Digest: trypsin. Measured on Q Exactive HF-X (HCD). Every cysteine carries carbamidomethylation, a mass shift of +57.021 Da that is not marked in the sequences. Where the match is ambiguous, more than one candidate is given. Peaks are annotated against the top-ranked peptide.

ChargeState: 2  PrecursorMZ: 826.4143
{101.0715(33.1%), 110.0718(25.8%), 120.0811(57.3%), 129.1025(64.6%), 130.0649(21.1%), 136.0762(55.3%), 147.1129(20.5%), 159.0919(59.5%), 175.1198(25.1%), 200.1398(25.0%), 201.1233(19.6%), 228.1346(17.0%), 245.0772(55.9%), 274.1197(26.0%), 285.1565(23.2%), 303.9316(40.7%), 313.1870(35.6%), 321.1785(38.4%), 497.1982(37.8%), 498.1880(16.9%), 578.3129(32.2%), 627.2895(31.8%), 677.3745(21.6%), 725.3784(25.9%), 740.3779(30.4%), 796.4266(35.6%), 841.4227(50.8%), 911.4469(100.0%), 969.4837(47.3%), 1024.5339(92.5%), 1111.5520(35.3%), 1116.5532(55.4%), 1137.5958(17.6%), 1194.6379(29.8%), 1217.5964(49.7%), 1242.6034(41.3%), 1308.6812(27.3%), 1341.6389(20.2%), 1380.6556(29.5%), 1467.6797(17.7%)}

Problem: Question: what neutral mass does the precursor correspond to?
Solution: With 1.00728 as the proton mass, (m/z − 1.00728) × 2 = 1650.814 Da.

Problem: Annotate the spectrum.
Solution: {"147.1129": "y1 +K", "321.1785": "y3 +SS", "578.3129": "y6 +SGI", "725.3784": "y7 +F", "796.4266": "y8 +A", "911.4469": "y9 +D", "1024.5339": "y10 +I", "1194.6379": "y12 +GL", "1308.6812": "y13 +N", "245.0772": "b2 +ED", "129.1025": "y1-H2O", "497.1982": "b5-H2O", "498.1880": "b5-NH3", "285.1565": "NGL internal", "120.0811": "immonium F"}

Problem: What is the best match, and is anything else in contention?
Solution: EDVNGLIDAFSGISSK
Conf.: firm, 99%
Also possible: none in contention

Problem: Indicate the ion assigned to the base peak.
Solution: The peak at m/z 911.4469 is y9: the last 9 residues (DAFSGISSK), charge 1+.

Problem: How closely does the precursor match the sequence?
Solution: The theoretical m/z is 826.4123, which gives an error of +2.4 ppm.

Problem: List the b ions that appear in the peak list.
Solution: b2.